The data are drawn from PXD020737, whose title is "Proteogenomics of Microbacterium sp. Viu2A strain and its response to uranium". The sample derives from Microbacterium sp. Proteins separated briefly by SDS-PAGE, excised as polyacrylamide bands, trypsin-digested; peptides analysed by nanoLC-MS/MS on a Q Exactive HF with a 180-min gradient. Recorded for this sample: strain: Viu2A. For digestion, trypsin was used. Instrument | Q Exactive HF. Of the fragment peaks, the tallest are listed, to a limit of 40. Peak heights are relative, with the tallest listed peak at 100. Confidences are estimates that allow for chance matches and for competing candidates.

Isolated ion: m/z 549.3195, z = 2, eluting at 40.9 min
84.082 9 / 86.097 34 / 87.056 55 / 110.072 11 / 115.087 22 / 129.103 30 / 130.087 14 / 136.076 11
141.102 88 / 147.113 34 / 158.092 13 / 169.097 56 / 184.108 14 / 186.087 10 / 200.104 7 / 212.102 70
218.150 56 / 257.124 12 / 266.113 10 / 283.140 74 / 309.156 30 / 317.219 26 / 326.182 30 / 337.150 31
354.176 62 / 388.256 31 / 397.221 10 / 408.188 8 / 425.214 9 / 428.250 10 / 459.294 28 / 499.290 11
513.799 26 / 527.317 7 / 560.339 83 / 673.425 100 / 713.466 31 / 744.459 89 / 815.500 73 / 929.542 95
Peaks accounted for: 147.113 y1 +K, 218.150 y2 +A, 317.219 y3 +V, 388.256 y4 +A, 459.294 y5 +A, 560.339 y6 +T, 673.425 y7 +L, 744.459 y8 +A, 815.500 y9 +A, 929.542 y10 +N, 513.799 y11^2+ +P, 169.097 b2 +AP, 283.140 b3 +N, 354.176 b4 +A, 425.214 b5 +A, 129.103 y1-H2O, 130.087 y1-NH3, 266.113 b3-NH3, 337.150 b4-NH3, 408.188 b5-NH3, 141.102 a2, 326.182 a4, 397.221 a5, 158.092 internal NA-CO, 184.108 internal PN-CO, 186.087 internal NA, 212.102 internal PN, 257.124 internal NAA, 84.082 immonium K-NH3, 86.097 immonium L/I, 87.056 immonium N
Putative peptide: APNAALTAAVAK (prob. 0.99)
Elemental formula: C48H84N14O15; Calculated monoisotopic mass: 1096.6241 Da; Error: +0.4 ppm; Matched intensity: 90%; Bond coverage: 11 of 11; Neutral mass: 1096.624 Da; Order not fixed by the main ion series: none